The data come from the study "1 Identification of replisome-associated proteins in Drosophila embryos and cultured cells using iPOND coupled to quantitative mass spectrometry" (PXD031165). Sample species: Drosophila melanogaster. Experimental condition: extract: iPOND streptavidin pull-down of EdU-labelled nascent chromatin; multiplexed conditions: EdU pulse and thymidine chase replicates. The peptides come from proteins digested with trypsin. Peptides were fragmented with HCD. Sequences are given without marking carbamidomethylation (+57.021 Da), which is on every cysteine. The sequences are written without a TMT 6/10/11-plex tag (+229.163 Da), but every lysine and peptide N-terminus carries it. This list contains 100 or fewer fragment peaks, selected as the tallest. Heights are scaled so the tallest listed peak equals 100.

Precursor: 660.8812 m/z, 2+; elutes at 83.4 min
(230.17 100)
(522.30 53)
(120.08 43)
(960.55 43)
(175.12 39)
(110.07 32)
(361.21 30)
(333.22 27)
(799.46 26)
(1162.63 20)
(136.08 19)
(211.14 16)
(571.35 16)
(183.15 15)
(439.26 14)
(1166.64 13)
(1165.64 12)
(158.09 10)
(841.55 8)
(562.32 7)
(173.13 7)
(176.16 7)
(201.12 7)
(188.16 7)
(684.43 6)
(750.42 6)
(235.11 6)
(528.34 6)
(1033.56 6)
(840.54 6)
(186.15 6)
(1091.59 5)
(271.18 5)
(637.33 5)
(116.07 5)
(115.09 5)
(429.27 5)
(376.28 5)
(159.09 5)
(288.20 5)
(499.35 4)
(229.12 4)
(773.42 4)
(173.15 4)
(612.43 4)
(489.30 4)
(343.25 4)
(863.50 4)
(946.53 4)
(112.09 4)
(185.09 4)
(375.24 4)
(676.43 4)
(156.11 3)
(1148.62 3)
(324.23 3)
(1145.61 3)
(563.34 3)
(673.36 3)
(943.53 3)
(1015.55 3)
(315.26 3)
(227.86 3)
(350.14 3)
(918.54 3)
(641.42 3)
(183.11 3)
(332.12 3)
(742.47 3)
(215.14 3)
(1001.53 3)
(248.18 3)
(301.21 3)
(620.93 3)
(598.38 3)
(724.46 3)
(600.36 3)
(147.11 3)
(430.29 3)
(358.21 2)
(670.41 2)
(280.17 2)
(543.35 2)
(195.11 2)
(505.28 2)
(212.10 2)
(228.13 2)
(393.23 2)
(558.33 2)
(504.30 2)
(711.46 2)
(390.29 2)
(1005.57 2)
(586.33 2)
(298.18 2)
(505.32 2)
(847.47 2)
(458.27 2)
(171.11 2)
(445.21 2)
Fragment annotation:
* 112.09 = imm R-17
* 120.08 = imm F
* 158.09 = y1-17
* 173.13 = int SI-28
* 175.12 = y1
* 183.11 = int SI-18
* 183.15 = int PL-28
* 201.12 = int SI
* 211.14 = int PL
* 229.12 = int ID
* 230.17 = intact tag
* 235.11 = int FS
* 271.18 = y2-17
* 288.20 = y2
* 324.23 = int PLI
* 332.12 = int DFS-18
* 333.22 = a1
* 350.14 = int DFS
* 358.21 = y3-17
* 361.21 = b1
* 375.24 = y3
* 439.26 = int PLID
* 458.27 = b2
* 504.30 = y4-18
* 505.28 = y4-17
* 522.30 = y4
* 543.35 = a3
* 571.35 = b3
* 586.33 = int PLIDF
* 637.33 = y5
* 673.36 = int PLIDFS
* 684.43 = b4
* 750.42 = y6
* 799.46 = b5
* 863.50 = y7
* 918.54 = a6
* 943.53 = y8-17
* 946.53 = b6
* 960.55 = y8
* 1005.57 = a7
* 1015.55 = b7-18
* 1033.56 = b7
ID: MPLIDFSIR, probability 0.99
PTMs: only the fixed ones
Monoisotopic mass: 1319.7474 Da
Matched intensity: 66%
Bonds covered: 8 of 8
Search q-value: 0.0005
Protein's organism: Drosophila melanogaster
Order not fixed by the main ion series: none